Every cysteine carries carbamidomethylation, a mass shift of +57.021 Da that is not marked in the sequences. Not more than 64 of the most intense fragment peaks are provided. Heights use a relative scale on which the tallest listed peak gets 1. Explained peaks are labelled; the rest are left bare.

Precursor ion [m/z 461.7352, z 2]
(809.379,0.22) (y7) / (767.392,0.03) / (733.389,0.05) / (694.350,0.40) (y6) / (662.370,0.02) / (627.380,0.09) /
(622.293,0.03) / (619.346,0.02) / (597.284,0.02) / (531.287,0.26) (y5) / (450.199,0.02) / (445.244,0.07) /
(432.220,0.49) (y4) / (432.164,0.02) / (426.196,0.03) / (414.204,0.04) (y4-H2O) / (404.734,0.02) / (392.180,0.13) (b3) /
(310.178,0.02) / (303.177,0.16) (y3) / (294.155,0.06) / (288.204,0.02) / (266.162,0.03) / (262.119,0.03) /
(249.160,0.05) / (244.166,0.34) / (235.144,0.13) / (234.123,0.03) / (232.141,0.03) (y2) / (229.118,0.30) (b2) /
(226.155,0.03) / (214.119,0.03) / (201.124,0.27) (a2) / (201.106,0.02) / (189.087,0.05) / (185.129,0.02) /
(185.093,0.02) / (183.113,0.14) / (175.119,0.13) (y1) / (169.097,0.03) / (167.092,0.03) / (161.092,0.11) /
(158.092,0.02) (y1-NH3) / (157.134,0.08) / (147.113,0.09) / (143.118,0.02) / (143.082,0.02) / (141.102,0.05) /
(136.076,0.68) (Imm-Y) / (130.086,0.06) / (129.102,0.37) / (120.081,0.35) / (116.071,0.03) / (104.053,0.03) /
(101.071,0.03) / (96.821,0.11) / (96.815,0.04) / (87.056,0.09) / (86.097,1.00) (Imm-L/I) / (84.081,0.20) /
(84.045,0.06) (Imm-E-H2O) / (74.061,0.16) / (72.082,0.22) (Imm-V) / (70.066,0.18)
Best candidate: LDYVEAGR (high, 99%)
Intensity explained: 55% | Bonds covered: 7 of 7 | Specificity: one end was not made by the enzyme | Residues the ladder does not order: none

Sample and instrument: Sample conditions: organism: Synechococcus; treatment: uninfected. Digestion enzyme: trypsin. Instrument: Q Exactive (fragmentation by HCD).